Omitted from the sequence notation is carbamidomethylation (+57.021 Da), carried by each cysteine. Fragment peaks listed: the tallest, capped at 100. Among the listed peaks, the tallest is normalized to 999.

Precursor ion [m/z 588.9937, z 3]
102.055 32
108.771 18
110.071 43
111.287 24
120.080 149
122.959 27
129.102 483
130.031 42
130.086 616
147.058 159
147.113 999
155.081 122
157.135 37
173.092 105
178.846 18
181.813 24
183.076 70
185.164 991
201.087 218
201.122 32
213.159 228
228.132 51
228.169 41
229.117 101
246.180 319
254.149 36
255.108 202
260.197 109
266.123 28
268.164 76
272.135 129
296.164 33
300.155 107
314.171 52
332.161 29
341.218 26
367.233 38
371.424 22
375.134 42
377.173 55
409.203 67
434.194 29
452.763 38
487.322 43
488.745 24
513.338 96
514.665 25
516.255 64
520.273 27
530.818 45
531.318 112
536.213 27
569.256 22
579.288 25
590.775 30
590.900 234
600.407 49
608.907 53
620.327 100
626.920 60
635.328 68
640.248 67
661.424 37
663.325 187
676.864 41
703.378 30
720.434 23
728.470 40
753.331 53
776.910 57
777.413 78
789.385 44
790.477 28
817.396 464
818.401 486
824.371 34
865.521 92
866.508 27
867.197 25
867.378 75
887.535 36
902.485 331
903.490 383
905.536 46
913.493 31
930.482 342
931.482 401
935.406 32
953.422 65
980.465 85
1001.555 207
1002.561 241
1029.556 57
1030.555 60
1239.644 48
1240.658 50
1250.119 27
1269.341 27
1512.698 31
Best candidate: LVEALCAE(me)HQINLIK
Confidence: 0.90
Modifications: methylation on E8
Matched intensity: 38%
Cleavages seen: 9 of 14
Source protein: Small ribosomal subunit protein eS12 (RPS12, P25398)
Organism: Homo sapiens
Residues the ladder does not order: L1-V2, E3-A4, C6-E8, N12-L13
Fragment annotation: [(147.113, "y1+"), (185.164, "a2+"), (130.086, "y1-NH3+"), (129.102, "y1-H2O+"), (213.159, "b2+"), (260.197, "y2+"), (300.155, "int(VEA)"), (620.327, "y10++"), (865.521, "y7+"), (777.413, "y13++ iso1"), (776.910, "y13++"), (314.171, "int(EAL)"), (1240.658, "y10+ iso1"), (600.407, "y5+"), (1239.644, "y10+"), (110.071, "imm H"), (487.322, "y4+"), (375.134, "int(CAE(me))"), (676.864, "y11++"), (728.470, "y6+"), (102.055, "imm E"), (703.378, "y12-H2O++"), (341.218, "int(INL)")]

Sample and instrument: The sample under study is from Homo sapiens. Proteins were digested with trypsin. Instrument: LTQ Orbitrap Velos (fragmentation by HCD).